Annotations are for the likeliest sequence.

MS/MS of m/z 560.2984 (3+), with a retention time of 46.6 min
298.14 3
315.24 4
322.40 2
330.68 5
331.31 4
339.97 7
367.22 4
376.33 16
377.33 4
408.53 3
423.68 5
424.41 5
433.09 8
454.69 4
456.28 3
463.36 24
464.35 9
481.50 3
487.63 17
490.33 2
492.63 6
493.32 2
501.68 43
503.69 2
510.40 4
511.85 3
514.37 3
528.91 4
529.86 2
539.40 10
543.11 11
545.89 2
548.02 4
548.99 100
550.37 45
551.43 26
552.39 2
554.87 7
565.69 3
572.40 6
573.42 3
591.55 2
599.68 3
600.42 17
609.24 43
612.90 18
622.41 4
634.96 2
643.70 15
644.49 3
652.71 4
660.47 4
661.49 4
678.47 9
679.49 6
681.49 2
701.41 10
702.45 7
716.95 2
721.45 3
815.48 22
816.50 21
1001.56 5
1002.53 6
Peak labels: y1 +K(+229.16) 376.33, y2 +S 463.36, y3 +S 550.37, y4 +Q 678.47, b3 +(+229.16)-ENV 572.40, b4 +E 701.41, b5 +N 815.48, b6 +W 1001.56, b6^2+ 501.68, b8^2+ +QS 609.24, y4-H2O 660.47, b2-NH3 456.28, a1 331.31, y1 iso1 377.33, y2 iso1 464.35
Call: (+229.16)-ENVENWQSSK(+229.16)
Confidence: 99%
Molecular formula: C67[13C]8H117N17[15N]2O24 | Monoisotopic mass: 1677.8728 Da | Error: +0.3 ppm | Intensity explained: 39% | Bond coverage: 7 of 9 | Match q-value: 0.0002 | Protein match: Pre-mRNA cleavage complex 2 protein Pcf11 (PCF11, O94913) | Protein's organism: Homo sapiens

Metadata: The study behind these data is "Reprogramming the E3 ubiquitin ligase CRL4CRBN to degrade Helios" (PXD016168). Derived from Homo sapiens. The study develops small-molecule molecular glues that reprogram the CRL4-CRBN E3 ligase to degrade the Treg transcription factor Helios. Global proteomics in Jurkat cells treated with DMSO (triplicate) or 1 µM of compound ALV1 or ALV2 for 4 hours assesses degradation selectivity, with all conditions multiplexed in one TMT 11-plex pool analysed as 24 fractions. Digestion was done with trypsin. MS instrument: Orbitrap Fusion Lumos | fragmentation: CID. Expect fragment mass errors of up to 0.5 m/z.